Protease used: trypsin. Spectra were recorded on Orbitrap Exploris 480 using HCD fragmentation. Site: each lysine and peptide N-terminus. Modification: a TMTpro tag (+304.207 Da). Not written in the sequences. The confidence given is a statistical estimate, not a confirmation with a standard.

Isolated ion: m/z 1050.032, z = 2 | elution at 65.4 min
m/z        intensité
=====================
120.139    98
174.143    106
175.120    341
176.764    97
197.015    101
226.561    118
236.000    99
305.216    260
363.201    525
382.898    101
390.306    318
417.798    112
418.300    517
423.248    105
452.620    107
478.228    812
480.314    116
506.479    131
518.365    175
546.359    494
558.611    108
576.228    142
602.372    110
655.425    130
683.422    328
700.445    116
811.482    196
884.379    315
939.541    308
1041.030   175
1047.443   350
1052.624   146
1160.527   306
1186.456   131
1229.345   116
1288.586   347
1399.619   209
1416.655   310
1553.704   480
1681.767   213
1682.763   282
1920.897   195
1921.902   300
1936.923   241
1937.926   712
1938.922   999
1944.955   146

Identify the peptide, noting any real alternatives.
LQHQQLYYQDDSTR
Estimated confidence: confident
Lower-ranked matches: none found

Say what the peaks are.
175.120: y1 | 363.201: y3 | 478.228: y4 | 884.379: y7 | 1047.443: y8 | 1160.527: y9 | 1288.586: y10 | 1416.655: y11 | 1553.704: y12 | 1681.767: y13 | 418.300: b1 | 546.359: b2 | 683.422: b3 | 811.482: b4 | 939.541: b5 | 1052.624: b6 | 576.228: y5-17 | 1399.619: y11-17 | 390.306: a1 | 518.365: a2 | 655.425: a3 | 1041.030: p-18^2 | 305.216: whole tag | 1682.763: y13 13C